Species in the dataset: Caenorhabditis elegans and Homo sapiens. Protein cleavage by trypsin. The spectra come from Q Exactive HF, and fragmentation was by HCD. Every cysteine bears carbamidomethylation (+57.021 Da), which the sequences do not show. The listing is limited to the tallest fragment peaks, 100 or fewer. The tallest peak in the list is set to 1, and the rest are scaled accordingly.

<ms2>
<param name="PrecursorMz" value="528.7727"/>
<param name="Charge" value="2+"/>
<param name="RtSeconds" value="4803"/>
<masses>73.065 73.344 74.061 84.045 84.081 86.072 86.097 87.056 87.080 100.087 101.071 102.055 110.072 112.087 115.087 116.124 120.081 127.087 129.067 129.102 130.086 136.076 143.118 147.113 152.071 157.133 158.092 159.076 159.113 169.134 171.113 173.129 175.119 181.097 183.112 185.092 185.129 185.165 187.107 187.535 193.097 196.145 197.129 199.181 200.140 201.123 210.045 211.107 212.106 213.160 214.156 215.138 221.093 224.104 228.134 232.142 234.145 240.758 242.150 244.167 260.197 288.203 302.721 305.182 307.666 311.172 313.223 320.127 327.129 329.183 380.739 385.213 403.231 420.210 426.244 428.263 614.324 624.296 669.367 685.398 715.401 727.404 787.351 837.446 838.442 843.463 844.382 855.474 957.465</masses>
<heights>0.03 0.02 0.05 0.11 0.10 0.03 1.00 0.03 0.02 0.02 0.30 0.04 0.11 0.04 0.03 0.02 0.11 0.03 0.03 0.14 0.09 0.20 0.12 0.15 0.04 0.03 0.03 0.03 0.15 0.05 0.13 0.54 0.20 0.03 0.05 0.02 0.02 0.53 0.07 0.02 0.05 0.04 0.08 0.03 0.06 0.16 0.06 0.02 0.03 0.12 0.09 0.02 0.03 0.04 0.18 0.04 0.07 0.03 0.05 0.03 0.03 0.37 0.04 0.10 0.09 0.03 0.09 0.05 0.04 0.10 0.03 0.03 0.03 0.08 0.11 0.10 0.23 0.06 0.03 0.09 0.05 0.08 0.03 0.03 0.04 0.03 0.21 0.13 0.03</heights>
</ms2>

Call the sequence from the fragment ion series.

At charge 2+, a precursor m/z of 528.7727 gives a neutral mass of 1055.531 Da.

Start at 19.018 (water plus a proton) and follow the y series from the C-terminus:
y1 147.113: +128.095 = K
y2 234.145: +87.032 = S
y3 305.182: +71.037 = A
y4 420.210: +115.028 = D
y6 624.296: +204.086 = a gap consistent with F + G
y7 787.351: +163.055 = Y
y8 844.382: +57.031 = G
y9 957.465: +113.083 = L/I
Going from the last y ion to the whole peptide (MH+): 99.07 = V

These steps get as far as VLGY[gap 204.086]DASK, leaving the gaps open. Each L may be isoleucine.

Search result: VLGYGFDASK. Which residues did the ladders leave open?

- GF: calculated 204.090, observed 204.086
Peptide mass: 1055.529 Da (calculated).

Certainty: very strong, 99%
What each peak is: 86.097: immonium L/I; 185.165: a2+; 844.382: y8+; 136.076: immonium Y; 147.113: y1+; 129.102: y1-H2O+; 213.160: b2+; 120.081: immonium F; 305.182: y3+; 84.081: immonium K-NH3; 130.086: y1-NH3+; 420.210: y4+; 234.145: y2+; 624.296: y6+; 787.351: y7+; 957.465: y9+
Probably co-isolated: TVQLPNDLR, 2+, precursor 528.30. Ions: 175.119: y1+; 201.123: b2+; 288.203: y2+; 329.183: b3+; 403.231: y3+; 614.324: y5+; 727.404: y6+; 855.474: y7+